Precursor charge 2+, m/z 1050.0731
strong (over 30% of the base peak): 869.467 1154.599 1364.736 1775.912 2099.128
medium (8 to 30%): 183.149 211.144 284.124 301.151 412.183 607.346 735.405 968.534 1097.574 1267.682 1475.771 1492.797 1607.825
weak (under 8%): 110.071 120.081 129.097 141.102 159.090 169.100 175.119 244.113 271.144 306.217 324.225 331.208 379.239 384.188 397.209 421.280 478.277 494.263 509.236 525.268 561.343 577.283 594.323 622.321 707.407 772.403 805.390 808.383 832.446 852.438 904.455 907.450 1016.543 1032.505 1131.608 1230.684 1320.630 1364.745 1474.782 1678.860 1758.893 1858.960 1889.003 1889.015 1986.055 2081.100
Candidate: LPLPADQPIGEVPFFFGVR (confident, 99%)
PTMs: none | Error: +3.1 ppm | Intensity explained: 86% | Bond coverage: 17 of 18 | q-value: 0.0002 | Stretches of unproven order: G17-V18
Fragment annotation: 175.119 y(1)+, 331.208 y(3)+, 478.277 y(4)+, 772.403 y(6)+, 869.467 y(7)+, 968.534 y(8)+, 1097.574 y(9)+, 1154.599 y(10)+, 1267.682 y(11)+, 1364.736 y(12)+, 1492.797 y(13)+, 1607.825 y(14)+, 1678.860 y(15)+, 1775.912 y(16)+, 1889.003 y(17)+, 1986.055 y(18)+, 211.144 b(2)+, 324.225 b(3)+, 421.280 b(4)+, 607.346 b(6)+, 735.405 b(7)+, 832.446 b(8)+, 1131.608 b(11)+, 1230.684 b(12)+, 1474.782 b(14)+, 852.438 y(7)-NH3+, 1475.771 y(13)-NH3+, 1758.893 y(16)-NH3+, 306.217 b(3)-H2O+, 183.149 a(2)+, 707.407 a(7)+, 2099.128 precursor+, 284.124 int. PAD, 397.209 int. LPAD, 412.183 int. PADQ, 494.263 int. PLPAD, 509.236 int. PADQP, 622.321 int. PLPADQ, 120.081 F immonium

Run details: Digest: trypsin.